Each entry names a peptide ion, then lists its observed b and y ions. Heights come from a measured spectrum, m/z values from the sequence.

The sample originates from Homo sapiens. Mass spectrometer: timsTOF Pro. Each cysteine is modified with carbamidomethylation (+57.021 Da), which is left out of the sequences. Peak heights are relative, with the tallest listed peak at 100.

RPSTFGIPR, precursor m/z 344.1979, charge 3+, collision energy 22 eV
254.161;17.2 b2
272.172;56.2 y2
341.193;44.5 b3
385.256;93.8 y3
442.241;24.2 b4
442.277;65.6 y4
589.309;39.8 b5
589.346;100.0 y5
646.331;40.6 b6

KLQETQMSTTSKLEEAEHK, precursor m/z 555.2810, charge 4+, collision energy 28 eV
242.186;57.6 b2
284.172;100.0 y2
370.245;56.3 b3
413.214;24.7 y3
430.221;48.1 b7++
473.737;38.6 b8++
484.251;58.3 y4
492.261;57.6 y8++
499.287;48.7 b4
535.777;57.6 y9++
586.301;68.4 y10++
600.335;45.6 b5
613.294;26.0 y5
636.825;76.6 y11++
680.341;59.5 y12++
728.394;60.1 b6
742.337;38.6 y6
745.861;54.4 y13++
809.891;58.8 y14++
855.421;58.8 y7
859.434;50.0 b7
860.415;32.3 y15++
867.933;36.7 b15++
946.466;46.8 b8
983.516;31.0 y8
1070.548;12.7 y9

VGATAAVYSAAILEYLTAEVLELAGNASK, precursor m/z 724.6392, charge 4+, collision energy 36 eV
329.182;49.1 b4
451.751;100.0 y9++
476.246;58.9 y5
547.283;58.1 y6
570.325;37.5 b7
660.367;58.1 y7
789.410;19.6 y8
820.420;66.9 b9
902.494;78.6 y9
962.494;49.1 b11
1075.578;17.9 b12
1130.605;53.6 y11
1302.690;25.0 y13

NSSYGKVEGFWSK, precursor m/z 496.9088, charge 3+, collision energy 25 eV
519.274;46.0 y9++
600.806;85.8 y10++
624.314;21.2 y5
644.322;100.0 y11++
687.838;40.7 y12++
753.357;8.0 y6
852.425;54.9 y7